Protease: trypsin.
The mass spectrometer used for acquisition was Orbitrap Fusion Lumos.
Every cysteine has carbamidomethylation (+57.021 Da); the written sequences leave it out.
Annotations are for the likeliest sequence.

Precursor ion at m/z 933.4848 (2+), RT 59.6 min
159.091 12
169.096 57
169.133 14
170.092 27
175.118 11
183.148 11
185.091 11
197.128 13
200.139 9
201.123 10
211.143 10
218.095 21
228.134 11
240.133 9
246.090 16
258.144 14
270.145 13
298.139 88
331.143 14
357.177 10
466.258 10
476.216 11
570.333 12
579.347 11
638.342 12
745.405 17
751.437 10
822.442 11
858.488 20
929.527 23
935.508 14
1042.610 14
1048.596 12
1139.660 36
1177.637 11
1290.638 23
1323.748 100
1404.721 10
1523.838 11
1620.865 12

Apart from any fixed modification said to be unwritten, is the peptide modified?
Nope.

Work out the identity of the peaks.
mz,ion
745.405,y6
858.488,y7
929.527,y8
1042.610,y9
1139.660,y10
570.333,y10(2+)
1323.748,y12
1523.838,y14
1620.865,y15
246.090,b2
258.144,y2-H2O
218.095,a2
298.139,int(PAE)
357.177,int(LQD)
579.347,int(PSPLAL)

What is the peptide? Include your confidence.
NMPAEPSPLALQDLIEK 0.99

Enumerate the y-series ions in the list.
y6, y7, y8, y9, y10, y12, y14 and y15.